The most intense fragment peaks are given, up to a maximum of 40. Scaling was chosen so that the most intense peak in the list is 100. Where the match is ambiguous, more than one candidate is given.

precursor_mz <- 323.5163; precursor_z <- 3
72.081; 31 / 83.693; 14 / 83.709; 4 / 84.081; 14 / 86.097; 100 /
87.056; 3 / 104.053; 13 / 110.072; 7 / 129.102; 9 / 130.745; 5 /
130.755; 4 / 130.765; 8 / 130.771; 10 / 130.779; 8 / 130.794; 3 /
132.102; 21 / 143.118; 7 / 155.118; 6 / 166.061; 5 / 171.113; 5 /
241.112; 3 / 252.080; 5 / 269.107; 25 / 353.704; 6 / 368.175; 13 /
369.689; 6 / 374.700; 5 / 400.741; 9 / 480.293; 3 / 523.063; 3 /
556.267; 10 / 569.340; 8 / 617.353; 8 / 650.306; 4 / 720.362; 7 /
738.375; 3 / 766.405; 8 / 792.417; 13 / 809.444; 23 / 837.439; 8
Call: MHVNGKVAL - 99%
Mods: none; Molecular formula: C42H73N13O11S; Monoisotopic mass: 967.5273 Da; Intensity explained: 65%; Backbone bonds with an ion: 4 of 8; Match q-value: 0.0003; From protein: 15-hydroxyprostaglandin dehydrogenase [NAD(+)] (HPGD, P15428); Residues: 1-9; Measured neutral mass: 967.527 Da; Residues the ladder does not order: M1-H2, N4-V7
Peak assignments:
72.081	imm(V)
84.081	imm(K-NH3)
86.097	imm(L/I)
87.056	imm(N)
104.053	imm(M)
110.072	imm(H)
132.102	y1
143.118	VA-CO internal
171.113	VA internal
241.112	a2
269.107	b2
368.175	b3
374.700	b7-H2O(2+)
650.306	b6-NH3
766.405	b7
809.444	a8
837.439	b8

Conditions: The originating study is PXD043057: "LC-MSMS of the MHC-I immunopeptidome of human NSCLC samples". organism=Homo sapiens. Conditions of this sample: material: lung tumor tissue; clinical group: non-small cell lung carcinoma; extract: MHC class I immunoprecipitation (W6/32), eluted peptides. Was there a digestion step? No, the peptides were measured without protease treatment. Acquisition was done on orbitrap.